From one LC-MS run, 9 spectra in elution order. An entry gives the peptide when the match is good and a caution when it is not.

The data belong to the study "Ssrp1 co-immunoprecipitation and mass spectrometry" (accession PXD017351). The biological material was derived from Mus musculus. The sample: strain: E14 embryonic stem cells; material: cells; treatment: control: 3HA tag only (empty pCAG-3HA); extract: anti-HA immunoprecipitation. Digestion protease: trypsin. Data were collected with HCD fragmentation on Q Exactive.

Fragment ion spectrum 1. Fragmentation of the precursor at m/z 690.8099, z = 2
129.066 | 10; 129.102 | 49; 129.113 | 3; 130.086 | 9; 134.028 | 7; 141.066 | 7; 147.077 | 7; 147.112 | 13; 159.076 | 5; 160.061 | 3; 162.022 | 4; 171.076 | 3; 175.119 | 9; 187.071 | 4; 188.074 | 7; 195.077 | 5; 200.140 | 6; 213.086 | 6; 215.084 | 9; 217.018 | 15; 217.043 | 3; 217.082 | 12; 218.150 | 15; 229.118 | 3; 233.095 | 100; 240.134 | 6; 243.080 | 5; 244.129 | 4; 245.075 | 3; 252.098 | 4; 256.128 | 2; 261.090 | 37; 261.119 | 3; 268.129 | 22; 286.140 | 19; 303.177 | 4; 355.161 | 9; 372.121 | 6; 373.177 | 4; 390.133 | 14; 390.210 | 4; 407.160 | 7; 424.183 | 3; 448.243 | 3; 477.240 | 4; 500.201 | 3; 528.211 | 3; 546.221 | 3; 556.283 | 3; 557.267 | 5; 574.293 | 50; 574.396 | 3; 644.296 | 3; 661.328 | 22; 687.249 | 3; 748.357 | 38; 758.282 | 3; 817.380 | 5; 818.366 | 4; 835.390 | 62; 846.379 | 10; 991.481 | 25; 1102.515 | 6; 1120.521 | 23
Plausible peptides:
1) C[+58.0055]VEK[+27.9949]SSSPSSQR - 40%
Marked peaks:
129.11 → immonium R
134.03 → a1
175.12 → y1
229.12 → internal-VE
233.10 → a2
243.08 → b2-H2O
244.13 → internal-K[+27.9949]S
261.09 → b2
268.13 → internal-EK[+27.9949]-H2O
286.14 → internal-EK[+27.9949]
303.18 → y2
372.12 → b3-H2O
373.18 → y3-NH3
390.13 → b3
390.21 → y3
477.24 → y4
528.21 → b4-H2O
546.22 → b4
556.28 → y5-H2O
557.27 → y5-NH3
574.29 → y5
644.30 → y6-NH3
661.33 → y6
748.36 → y7
817.38 → y8-H2O
818.37 → y8-NH3
835.39 → y8
991.48 → y9
1102.52 → y10-H2O
1120.52 → y10

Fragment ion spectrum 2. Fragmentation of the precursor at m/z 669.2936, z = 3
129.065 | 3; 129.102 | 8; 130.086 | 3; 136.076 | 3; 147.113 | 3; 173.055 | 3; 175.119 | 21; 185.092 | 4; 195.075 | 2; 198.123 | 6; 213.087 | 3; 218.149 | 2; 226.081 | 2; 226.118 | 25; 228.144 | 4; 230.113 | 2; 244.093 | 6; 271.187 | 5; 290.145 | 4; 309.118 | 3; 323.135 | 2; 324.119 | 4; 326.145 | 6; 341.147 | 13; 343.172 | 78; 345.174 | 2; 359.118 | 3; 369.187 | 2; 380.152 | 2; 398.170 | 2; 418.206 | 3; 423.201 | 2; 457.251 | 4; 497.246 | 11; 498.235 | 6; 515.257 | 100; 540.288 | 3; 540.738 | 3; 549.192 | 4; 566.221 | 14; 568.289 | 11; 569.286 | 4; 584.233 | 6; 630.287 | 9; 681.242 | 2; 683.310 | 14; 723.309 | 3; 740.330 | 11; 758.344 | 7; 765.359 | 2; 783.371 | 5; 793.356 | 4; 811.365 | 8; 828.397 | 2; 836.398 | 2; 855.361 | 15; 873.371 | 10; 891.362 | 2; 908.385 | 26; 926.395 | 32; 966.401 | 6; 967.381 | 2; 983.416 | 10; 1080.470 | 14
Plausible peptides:
1) RADPQDGADPQD[Dehydrated]GADPQDR - 85%
Formula: C79H120N28O34
Calculated monoisotopic mass: 2004.8522 Da
Bond coverage: 15 of 18
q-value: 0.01
Order not shown by the fragments: R1-A2, P4-Q5, G13-A14
Marked peaks:
129.07 → internal-GA
173.06 → internal-DG
175.12 → y1
185.09 → internal-DP-CO
198.12 → internal-PQ-CO
213.09 → internal-DP
226.08 → internal-QD[Dehydrated]
226.12 → internal-PQ
228.14 → b2
244.09 → internal-QD
290.15 → y2
323.14 → internal-PQD[Dehydrated]
326.15 → b3-NH3
341.15 → internal-DPQ
343.17 → b3
359.12 → internal-DGAD
398.17 → internal-PQDG
418.21 → y3
423.20 → b4-NH3
497.25 → y4-H2O
498.24 → y4-NH3
515.26 → y4
540.29 → a5
540.74 → y10(2+)
566.22 → internal-PQD[Dehydrated]GAD
568.29 → b5
584.23 → internal-PQDGAD
630.29 → y5
683.31 → b6
723.31 → b7-NH3
740.33 → b7
758.34 → y7
783.37 → a8
793.36 → b8-H2O
811.37 → b8
855.36 → y8
908.39 → b9-H2O
926.40 → b9
966.40 → y9-NH3
983.42 → y9
1080.47 → y10

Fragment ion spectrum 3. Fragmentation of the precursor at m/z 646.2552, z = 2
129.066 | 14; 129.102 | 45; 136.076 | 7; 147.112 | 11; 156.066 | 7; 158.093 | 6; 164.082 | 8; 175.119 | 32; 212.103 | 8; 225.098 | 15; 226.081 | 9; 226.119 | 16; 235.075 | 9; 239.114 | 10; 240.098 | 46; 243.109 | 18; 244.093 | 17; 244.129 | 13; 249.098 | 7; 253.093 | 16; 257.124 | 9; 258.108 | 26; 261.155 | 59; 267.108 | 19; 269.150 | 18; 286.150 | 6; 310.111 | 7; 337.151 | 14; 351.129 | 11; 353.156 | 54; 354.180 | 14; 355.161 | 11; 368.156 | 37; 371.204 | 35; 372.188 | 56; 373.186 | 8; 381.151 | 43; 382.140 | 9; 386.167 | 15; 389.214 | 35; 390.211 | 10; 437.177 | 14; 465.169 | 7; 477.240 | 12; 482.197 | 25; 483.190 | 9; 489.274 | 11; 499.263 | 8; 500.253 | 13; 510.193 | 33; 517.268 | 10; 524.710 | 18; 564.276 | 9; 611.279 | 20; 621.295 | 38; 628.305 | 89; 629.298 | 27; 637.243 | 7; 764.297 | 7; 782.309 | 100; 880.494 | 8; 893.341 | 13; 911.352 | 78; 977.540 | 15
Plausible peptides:
1) AGDHEC[+58.0055]GSSSQR - 90%
Marked peaks:
129.07 → b2
158.09 → y1-NH3
175.12 → y1
226.08 → b3-H2O
244.09 → b3
286.15 → y2-NH3
353.16 → a4
373.19 → y3-NH3
381.15 → b4
390.21 → y3
477.24 → y4
482.20 → a5
510.19 → b5
524.71 → y9(2+)
564.28 → y5
621.30 → y6
637.24 → precursor-H2O(2+)
764.30 → y7-H2O
782.31 → y7
893.34 → y8-H2O
911.35 → y8

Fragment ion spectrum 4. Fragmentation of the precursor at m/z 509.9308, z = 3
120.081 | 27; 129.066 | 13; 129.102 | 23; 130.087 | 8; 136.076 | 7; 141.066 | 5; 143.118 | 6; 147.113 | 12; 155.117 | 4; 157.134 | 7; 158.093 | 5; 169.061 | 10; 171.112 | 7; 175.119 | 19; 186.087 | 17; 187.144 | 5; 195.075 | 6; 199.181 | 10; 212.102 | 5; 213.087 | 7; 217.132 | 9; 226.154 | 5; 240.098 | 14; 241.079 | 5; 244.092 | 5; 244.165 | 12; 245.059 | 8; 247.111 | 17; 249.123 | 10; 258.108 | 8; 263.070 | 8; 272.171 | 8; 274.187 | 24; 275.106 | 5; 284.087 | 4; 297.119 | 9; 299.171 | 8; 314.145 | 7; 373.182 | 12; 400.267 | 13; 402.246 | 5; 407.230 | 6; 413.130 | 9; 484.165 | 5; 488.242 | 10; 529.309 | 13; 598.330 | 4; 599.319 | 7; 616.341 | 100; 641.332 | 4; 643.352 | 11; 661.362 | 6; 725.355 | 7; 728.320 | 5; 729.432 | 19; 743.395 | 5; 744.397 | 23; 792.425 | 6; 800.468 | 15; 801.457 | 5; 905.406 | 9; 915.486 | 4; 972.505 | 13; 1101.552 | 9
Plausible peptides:
1) IGQQEGDAISERPK - 99%
Formula: C63H106N20O24
Calculated monoisotopic mass: 1526.7689 Da
Bond coverage: 11 of 13
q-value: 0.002
Order not shown by the fragments: I1-G2, A8-I9
Marked peaks:
129.10 → y1-H2O
130.09 → y1-NH3
143.12 → a2
147.11 → y1
171.11 → b2
226.15 → y2-H2O
244.09 → internal-GDA
244.17 → y2
299.17 → b3
314.15 → internal-GQQ
373.18 → internal-SER
400.27 → y3
529.31 → y4
598.33 → y5-H2O
599.32 → y5-NH3
616.34 → y5
728.32 → b7
800.47 → y7
915.49 → y8
972.51 → y9
1101.55 → y10

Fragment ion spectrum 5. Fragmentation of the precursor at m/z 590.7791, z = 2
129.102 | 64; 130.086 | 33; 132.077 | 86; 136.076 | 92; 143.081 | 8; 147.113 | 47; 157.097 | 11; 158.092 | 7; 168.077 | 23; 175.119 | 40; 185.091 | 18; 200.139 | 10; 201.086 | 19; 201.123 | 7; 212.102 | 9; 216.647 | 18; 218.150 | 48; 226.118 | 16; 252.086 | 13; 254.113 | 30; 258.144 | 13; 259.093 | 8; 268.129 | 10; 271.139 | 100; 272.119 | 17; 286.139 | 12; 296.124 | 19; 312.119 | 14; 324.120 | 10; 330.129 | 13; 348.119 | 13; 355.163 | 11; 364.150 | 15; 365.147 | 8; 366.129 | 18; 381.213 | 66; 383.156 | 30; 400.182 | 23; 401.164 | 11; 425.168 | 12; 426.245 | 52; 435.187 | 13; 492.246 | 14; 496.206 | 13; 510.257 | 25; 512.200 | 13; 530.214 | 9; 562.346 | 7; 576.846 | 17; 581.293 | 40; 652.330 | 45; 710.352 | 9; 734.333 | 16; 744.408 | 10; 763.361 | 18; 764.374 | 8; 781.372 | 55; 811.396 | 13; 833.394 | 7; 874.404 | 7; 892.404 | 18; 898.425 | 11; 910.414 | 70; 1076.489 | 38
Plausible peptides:
1) NK[Formyl]EEAAEYAK - 90%
Formula: C50H77N13O20
Calculated monoisotopic mass: 1179.5408 Da
Bond coverage: 8 of 9
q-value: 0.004
Order not shown by the fragments: N1-K2
Marked peaks:
129.10 → y1-H2O
130.09 → y1-NH3
136.08 → immonium Y
143.08 → internal-AA
147.11 → y1
200.14 → y2-H2O
201.09 → internal-EA
201.12 → y2-NH3
218.15 → y2
254.11 → b2-NH3
258.14 → internal-K[Formyl]E-CO
259.09 → internal-EE
268.13 → internal-K[Formyl]E-H2O
271.14 → b2
286.14 → internal-K[Formyl]E
312.12 → internal-EEA-H2O
330.13 → internal-EEA
364.15 → internal-AEY
381.21 → y3
383.16 → b3-NH3
400.18 → b3
401.16 → internal-EEAA
435.19 → internal-AAEY
492.25 → y4-H2O
510.26 → y4
512.20 → b4-NH3
581.29 → y5
652.33 → y6
763.36 → y7-H2O
781.37 → y7
892.40 → y8-H2O
910.41 → y8

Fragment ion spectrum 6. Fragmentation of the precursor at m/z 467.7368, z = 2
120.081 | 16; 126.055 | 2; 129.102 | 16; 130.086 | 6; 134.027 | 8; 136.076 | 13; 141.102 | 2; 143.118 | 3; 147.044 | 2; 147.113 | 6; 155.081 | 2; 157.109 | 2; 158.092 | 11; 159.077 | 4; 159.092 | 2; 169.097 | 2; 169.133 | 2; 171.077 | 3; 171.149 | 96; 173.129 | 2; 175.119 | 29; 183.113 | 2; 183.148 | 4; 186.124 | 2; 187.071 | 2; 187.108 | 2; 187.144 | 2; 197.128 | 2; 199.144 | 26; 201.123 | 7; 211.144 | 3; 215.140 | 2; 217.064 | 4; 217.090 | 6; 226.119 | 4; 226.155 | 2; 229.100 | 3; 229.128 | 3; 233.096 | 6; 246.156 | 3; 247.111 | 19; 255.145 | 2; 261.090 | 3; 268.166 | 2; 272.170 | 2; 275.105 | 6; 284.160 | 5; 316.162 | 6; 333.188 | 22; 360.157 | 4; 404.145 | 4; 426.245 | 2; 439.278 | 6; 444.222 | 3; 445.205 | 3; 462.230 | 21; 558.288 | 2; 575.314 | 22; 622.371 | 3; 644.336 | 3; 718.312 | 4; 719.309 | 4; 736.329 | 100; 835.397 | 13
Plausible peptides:
1) VVC[+58.0055]LESAR - 90%
Marked peaks:
157.11 → y1-H2O
158.09 → y1-NH3
159.08 → internal-SA
171.15 → a2
175.12 → y1
199.14 → b2
229.13 → y2-NH3
233.10 → internal-VC[+58.0055]-CO
246.16 → y2
247.11 → internal-C[+58.0055]L-CO
261.09 → internal-VC[+58.0055]
275.11 → internal-C[+58.0055]L
316.16 → y3-NH3
333.19 → y3
360.16 → b3
404.15 → internal-C[+58.0055]LE
444.22 → y4-H2O
445.21 → y4-NH3
462.23 → y4
558.29 → y5-NH3
575.31 → y5
718.31 → y6-H2O
719.31 → y6-NH3
736.33 → y6
835.40 → y7

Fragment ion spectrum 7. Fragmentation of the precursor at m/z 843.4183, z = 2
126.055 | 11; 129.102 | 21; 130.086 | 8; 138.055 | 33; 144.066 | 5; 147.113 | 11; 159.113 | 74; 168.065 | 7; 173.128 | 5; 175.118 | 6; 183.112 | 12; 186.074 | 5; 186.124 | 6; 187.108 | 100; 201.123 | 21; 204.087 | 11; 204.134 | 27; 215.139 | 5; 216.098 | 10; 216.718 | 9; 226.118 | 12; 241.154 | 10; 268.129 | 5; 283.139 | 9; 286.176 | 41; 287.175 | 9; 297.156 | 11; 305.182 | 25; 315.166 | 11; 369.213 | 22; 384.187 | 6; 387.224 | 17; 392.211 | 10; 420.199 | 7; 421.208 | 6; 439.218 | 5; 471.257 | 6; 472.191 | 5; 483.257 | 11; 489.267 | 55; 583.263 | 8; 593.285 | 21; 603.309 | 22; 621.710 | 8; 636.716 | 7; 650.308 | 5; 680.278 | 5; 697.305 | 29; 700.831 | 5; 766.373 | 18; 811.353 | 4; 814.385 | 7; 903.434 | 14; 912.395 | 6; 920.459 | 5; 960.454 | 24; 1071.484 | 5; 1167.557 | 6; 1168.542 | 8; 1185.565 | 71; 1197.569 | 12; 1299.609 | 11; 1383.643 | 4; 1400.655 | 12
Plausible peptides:
1) SVVTNPQGHYNPSTGK - 99%
Formula: C72H112N22O25
Calculated monoisotopic mass: 1684.8169 Da
Bond coverage: 13 of 15
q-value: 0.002
Order not shown by the fragments: S1-V2, P6-Q7
Marked peaks:
129.10 → y1-H2O
130.09 → y1-NH3
147.11 → y1
159.11 → a2
173.13 → internal-VT-CO
183.11 → internal-VT-H2O
186.12 → y2-H2O
187.11 → b2
201.12 → internal-VT
204.13 → y2
216.10 → internal-TN
226.12 → internal-PQ
283.14 → internal-PQG
286.18 → b3
287.18 → y3-H2O
297.16 → internal-VTN-H2O
305.18 → y3
315.17 → internal-VTN
369.21 → b4-H2O
387.22 → b4
392.21 → y4
420.20 → internal-PQGH
471.26 → y5-H2O
472.19 → internal-GHYN
483.26 → b5-H2O
489.27 → y5
583.26 → internal-PQGHY
593.29 → y11(2+)
603.31 → y6
650.31 → y12(2+)
697.31 → internal-PQGHYN
700.83 → y13(2+)
766.37 → y7
903.43 → y8
920.46 → b9
960.45 → y9
1071.48 → y10-NH3
1167.56 → y11-H2O
1168.54 → y11-NH3
1185.57 → y11
1197.57 → b11
1299.61 → y12
1400.66 → y13

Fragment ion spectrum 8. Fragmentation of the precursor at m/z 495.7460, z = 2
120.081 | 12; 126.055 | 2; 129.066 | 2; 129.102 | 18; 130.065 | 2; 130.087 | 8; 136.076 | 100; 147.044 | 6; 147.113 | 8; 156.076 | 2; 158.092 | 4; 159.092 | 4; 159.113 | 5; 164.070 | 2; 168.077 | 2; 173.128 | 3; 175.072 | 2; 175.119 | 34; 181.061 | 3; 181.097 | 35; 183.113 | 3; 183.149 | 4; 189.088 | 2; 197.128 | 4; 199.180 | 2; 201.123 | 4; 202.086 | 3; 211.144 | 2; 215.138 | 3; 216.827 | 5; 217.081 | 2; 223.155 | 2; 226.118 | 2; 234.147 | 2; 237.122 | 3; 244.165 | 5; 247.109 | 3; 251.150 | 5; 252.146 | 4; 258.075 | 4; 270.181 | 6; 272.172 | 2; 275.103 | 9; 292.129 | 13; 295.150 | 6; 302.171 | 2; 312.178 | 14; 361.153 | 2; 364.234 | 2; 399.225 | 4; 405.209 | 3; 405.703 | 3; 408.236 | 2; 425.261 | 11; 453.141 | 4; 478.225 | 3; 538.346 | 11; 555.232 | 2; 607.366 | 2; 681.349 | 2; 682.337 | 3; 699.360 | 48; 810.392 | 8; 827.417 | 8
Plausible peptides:
1) YQC[+58.0055]LLHR - 90%
Marked peaks:
136.08 → immonium Y
158.09 → y1-NH3
175.12 → y1
223.16 → internal-LH-CO
251.15 → internal-LH
275.10 → b2-NH3
292.13 → b2
295.15 → y2-NH3
312.18 → y2
364.23 → internal-LLH
405.70 → y6-NH3(2+)
408.24 → y3-NH3
425.26 → y3
453.14 → b3
538.35 → y4
682.34 → y5-NH3
699.36 → y5
810.39 → y6-NH3
827.42 → y6

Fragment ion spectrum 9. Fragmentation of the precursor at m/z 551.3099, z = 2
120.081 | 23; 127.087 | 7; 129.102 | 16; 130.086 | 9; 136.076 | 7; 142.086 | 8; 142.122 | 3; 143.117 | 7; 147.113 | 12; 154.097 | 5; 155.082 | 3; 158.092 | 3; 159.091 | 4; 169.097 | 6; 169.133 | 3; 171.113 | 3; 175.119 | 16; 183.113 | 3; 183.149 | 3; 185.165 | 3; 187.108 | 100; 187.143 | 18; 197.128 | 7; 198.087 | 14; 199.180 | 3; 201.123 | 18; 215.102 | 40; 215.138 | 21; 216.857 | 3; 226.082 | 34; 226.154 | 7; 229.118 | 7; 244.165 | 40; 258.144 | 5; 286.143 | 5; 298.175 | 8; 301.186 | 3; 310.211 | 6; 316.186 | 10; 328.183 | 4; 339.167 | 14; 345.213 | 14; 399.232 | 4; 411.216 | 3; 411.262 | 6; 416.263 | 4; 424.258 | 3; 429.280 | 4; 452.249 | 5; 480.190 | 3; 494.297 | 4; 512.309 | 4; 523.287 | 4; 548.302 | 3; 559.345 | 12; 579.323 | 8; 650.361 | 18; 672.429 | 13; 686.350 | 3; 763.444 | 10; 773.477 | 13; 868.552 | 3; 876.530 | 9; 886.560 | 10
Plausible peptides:
1) QD[Dehydrated]LLAYLQR - 90%
Formula: C50H80N14O14
Calculated monoisotopic mass: 1100.5978 Da
Bond coverage: 6 of 8
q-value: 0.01
Order not shown by the fragments: Q1-D2, L7-Q8
Marked peaks:
136.08 → immonium Y
158.09 → y1-NH3
175.12 → y1
198.09 → a2
226.08 → b2
339.17 → b3
399.23 → y3-NH3
416.26 → y3
424.26 → a4
452.25 → b4
523.29 → b5
579.32 → y4
650.36 → y5
686.35 → b6
763.44 → y6
876.53 → y7